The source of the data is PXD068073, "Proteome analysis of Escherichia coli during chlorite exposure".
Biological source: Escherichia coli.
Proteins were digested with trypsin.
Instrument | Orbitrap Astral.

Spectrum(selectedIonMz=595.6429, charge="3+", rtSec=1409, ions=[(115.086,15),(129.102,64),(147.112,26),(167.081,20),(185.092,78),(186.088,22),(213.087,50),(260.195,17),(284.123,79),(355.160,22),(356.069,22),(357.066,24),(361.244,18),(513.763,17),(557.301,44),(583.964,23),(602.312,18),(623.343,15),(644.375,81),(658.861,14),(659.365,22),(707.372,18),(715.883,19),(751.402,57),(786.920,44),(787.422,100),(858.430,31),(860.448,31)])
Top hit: DPAANAGSLKTDPWTLK 99%
Chemical formula: C79H125N21O26
Bonds covered: 12 of 16
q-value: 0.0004
Protein: Protein-methionine-sulfoxide reductase catalytic subunit MsrP (msrP, Q8XB74)
Location: 99-115
Organism: Escherichia coli
Neutral mass: 1783.907 Da
Fragment matches: {"y1-H2O": 129.102, "y1": 147.112, "a2": 185.092, "internal AN": 186.088, "b2": 213.087, "y2": 260.195, "b3": 284.123, "b4": 355.160, "y3": 361.244, "b11++": 513.763, "y16+++": 557.301, "y11++": 623.343, "y5": 644.375, "y12++": 658.861, "y12++ isotope": 659.365, "y13-NH3++": 707.372, "y13++": 715.883, "y14++": 751.402, "y15++": 786.920, "y7": 860.448}